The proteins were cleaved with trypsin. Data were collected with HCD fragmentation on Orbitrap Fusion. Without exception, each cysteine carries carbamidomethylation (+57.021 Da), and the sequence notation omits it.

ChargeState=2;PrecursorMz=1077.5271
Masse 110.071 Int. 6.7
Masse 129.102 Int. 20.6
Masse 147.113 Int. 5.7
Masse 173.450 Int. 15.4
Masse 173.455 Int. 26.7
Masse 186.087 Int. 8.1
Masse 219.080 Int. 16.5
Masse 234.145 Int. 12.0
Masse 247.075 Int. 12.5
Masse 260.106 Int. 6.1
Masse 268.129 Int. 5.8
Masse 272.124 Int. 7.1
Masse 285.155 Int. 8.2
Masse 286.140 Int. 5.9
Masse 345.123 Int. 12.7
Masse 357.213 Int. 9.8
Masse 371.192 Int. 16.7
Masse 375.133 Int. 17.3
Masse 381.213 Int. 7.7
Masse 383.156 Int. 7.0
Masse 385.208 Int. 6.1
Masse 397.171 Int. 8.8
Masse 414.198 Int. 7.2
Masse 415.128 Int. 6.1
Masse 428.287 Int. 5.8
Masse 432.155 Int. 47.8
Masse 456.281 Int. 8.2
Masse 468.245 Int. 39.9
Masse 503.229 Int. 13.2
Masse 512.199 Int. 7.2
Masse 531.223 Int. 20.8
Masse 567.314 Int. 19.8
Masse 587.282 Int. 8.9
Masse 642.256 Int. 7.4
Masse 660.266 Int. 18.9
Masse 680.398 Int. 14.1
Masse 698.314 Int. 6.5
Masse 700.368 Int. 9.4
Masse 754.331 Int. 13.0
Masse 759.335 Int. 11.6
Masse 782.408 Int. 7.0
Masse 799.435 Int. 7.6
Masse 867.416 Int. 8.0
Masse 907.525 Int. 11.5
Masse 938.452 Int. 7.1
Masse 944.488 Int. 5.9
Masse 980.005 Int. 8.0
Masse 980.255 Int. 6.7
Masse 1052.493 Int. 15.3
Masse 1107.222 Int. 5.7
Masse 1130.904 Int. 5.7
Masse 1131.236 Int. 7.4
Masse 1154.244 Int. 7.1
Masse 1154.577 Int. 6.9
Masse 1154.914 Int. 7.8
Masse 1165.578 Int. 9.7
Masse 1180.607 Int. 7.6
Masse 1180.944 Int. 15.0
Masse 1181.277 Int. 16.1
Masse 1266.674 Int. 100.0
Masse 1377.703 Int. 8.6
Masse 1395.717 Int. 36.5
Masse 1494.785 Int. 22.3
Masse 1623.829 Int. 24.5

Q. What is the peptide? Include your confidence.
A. DMQGVEVEPFDNLLVSFSK (prob. 99%)

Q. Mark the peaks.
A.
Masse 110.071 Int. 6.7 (unassigned)
Masse 129.102 Int. 20.6 (y1-H2O)
Masse 147.113 Int. 5.7 (y1)
Masse 173.450 Int. 15.4 (unassigned)
Masse 173.455 Int. 26.7 (unassigned)
Masse 186.087 Int. 8.1 (int. QG)
Masse 219.080 Int. 16.5 (a2)
Masse 234.145 Int. 12.0 (y2)
Masse 247.075 Int. 12.5 (b2)
Masse 260.106 Int. 6.1 (int. MQ)
Masse 268.129 Int. 5.8 (int. GVE-H2O)
Masse 272.124 Int. 7.1 (unassigned)
Masse 285.155 Int. 8.2 (int. QGV)
Masse 286.140 Int. 5.9 (int. GVE)
Masse 345.123 Int. 12.7 (unassigned)
Masse 357.213 Int. 9.8 (unassigned)
Masse 371.192 Int. 16.7 (unassigned)
Masse 375.133 Int. 17.3 (b3)
Masse 381.213 Int. 7.7 (y3)
Masse 383.156 Int. 7.0 (unassigned)
Masse 385.208 Int. 6.1 (int. GVEV)
Masse 397.171 Int. 8.8 (unassigned)
Masse 414.198 Int. 7.2 (int. QGVE)
Masse 415.128 Int. 6.1 (b4-NH3)
Masse 428.287 Int. 5.8 (unassigned)
Masse 432.155 Int. 47.8 (b4)
Masse 456.281 Int. 8.2 (unassigned)
Masse 468.245 Int. 39.9 (y4)
Masse 503.229 Int. 13.2 (a5)
Masse 512.199 Int. 7.2 (unassigned)
Masse 531.223 Int. 20.8 (b5)
Masse 567.314 Int. 19.8 (y5)
Masse 587.282 Int. 8.9 (int. PFDNL)
Masse 642.256 Int. 7.4 (b6-H2O)
Masse 660.266 Int. 18.9 (b6)
Masse 680.398 Int. 14.1 (y6)
Masse 698.314 Int. 6.5 (unassigned)
Masse 700.368 Int. 9.4 (int. PFDNLL)
Masse 754.331 Int. 13.0 (unassigned)
Masse 759.335 Int. 11.6 (b7)
Masse 782.408 Int. 7.0 (unassigned)
Masse 799.435 Int. 7.6 (unassigned)
Masse 867.416 Int. 8.0 (unassigned)
Masse 907.525 Int. 11.5 (y8)
Masse 938.452 Int. 7.1 (unassigned)
Masse 944.488 Int. 5.9 (unassigned)
Masse 980.005 Int. 8.0 (unassigned)
Masse 980.255 Int. 6.7 (unassigned)
Masse 1052.493 Int. 15.3 (unassigned)
Masse 1107.222 Int. 5.7 (unassigned)
Masse 1130.904 Int. 5.7 (unassigned)
Masse 1131.236 Int. 7.4 (unassigned)
Masse 1154.244 Int. 7.1 (unassigned)
Masse 1154.577 Int. 6.9 (unassigned)
Masse 1154.914 Int. 7.8 (unassigned)
Masse 1165.578 Int. 9.7 (unassigned)
Masse 1180.607 Int. 7.6 (unassigned)
Masse 1180.944 Int. 15.0 (unassigned)
Masse 1181.277 Int. 16.1 (unassigned)
Masse 1266.674 Int. 100.0 (y11)
Masse 1377.703 Int. 8.6 (y12-H2O)
Masse 1395.717 Int. 36.5 (y12)
Masse 1494.785 Int. 22.3 (y13)
Masse 1623.829 Int. 24.5 (y14)

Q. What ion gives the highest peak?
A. Ion: y11. m/z: 1266.674. Corresponds to the last 11 residues (PFDNLLVSFSK), charge 1+.

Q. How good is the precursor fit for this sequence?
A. Theoretical m/z 1077.5248; mass error +2.1 ppm.